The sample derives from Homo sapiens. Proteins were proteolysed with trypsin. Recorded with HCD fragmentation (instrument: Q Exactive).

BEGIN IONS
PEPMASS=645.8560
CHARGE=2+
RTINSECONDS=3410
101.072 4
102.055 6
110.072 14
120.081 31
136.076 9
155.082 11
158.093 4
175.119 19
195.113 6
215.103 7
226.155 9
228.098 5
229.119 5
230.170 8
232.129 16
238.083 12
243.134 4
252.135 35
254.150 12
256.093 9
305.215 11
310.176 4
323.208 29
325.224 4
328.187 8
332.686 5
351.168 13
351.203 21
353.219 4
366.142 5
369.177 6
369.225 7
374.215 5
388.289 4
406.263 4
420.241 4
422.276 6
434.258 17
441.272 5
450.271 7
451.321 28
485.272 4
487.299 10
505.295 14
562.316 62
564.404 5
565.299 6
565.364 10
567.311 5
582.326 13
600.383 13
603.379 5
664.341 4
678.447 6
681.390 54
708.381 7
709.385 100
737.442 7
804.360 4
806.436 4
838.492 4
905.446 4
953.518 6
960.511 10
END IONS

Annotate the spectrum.
y2 +VN 232.129, y5 +PGV 485.272, y6 +P 582.326, b1 +[TMTpro]-E 434.258, b2 +A 505.295, b3 +G 562.316, b4 +F 709.385, b5 +P 806.436, b7 +PG 960.511, y2-NH3 215.103, y6-NH3 565.299, a1 406.263, a4 681.390, PPG internal 252.135, PGV internal 254.150, PPGV internal 351.203, PGVV internal 353.219, PPGVV internal 450.271, immonium E 102.055, immonium F 120.081, intact tag 305.215

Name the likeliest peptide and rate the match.
[TMTpro]-EAGFPPGVVN [99%]

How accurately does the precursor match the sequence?
Calc. m/z 645.8543, error +2.6 ppm.

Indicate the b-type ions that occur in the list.
b1, b2, b3, b4, b5 and b7.

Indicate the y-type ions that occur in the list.
y2, y5 and y6.